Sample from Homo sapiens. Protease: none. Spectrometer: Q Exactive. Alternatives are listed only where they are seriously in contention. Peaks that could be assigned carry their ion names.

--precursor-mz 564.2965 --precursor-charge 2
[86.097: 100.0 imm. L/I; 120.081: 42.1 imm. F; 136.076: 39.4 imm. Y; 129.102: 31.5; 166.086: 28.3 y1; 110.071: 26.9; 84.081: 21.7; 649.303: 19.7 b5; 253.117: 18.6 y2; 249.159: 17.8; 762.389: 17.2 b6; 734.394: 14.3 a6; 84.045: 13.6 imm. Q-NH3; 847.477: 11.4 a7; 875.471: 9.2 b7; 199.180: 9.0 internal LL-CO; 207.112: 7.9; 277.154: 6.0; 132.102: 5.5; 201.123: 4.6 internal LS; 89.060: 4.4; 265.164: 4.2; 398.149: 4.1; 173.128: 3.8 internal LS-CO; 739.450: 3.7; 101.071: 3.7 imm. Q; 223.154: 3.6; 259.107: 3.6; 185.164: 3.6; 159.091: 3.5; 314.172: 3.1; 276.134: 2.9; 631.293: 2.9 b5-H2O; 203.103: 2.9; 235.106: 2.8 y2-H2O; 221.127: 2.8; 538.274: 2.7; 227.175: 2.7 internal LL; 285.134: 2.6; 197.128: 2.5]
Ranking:
#1 RYNSQLLSF [0.99]
Modified residues: none | Formula: C51H78N14O15 | Calculated monoisotopic mass: 1126.5771 Da | Matched intensity: 67% | Bonds covered: 4 of 8 | Protein: Transferrin receptor protein 1 (TFRC, P02786) | Residues: 613-621 | Species: Homo sapiens | Precursor neutral mass: 1126.578 Da